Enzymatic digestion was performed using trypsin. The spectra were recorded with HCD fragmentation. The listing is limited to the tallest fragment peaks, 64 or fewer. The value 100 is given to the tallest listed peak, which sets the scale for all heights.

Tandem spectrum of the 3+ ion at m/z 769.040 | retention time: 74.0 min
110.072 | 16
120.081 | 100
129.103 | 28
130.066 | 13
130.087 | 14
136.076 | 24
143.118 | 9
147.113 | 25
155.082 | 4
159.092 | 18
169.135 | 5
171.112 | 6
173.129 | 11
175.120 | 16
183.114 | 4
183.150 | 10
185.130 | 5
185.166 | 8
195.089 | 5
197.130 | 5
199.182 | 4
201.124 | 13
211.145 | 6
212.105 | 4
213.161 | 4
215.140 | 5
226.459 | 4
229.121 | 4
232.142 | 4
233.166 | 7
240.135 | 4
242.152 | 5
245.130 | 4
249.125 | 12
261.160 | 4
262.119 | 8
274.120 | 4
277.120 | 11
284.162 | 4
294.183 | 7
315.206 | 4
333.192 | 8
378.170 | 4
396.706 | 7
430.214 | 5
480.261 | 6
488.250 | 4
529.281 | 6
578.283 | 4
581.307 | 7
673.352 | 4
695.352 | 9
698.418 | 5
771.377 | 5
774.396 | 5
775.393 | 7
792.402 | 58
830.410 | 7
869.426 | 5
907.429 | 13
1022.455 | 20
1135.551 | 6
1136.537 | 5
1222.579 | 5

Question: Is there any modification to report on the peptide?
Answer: The answer is no.

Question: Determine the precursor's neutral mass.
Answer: First m/z − 1.00728, then × 3: 2304.098 Da.

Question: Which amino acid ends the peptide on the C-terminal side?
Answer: It is arginine (R).

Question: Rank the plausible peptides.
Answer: FETSLLTSGFSLDDPNTFGTR
Confidence: 99%

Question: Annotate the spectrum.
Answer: imm F 120.081, b7 792.402, y9 1022.455, y1 175.120, SL internal 201.124, y8 907.429, a2 249.125, SL-CO internal 173.129, b2 277.120, y6 695.352, y3 333.192, y5 581.307, y7(2+) 396.706, y7-NH3 775.393, y10 1135.551, y4 480.261, LT internal 215.140, y11 1222.579, LT-H2O internal 197.130, b7-H2O 774.396, PN internal 212.105, LD internal 229.121, b6-H2O 673.352, b3 378.170, b5 578.283, SL-H2O internal 183.114

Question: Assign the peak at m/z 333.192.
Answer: At m/z 333.192: y3, corresponding to the last 3 residues (GTR), charge 1+.

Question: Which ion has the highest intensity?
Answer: Identity of m/z 120.081: imm F - the immonium ion of phenylalanine.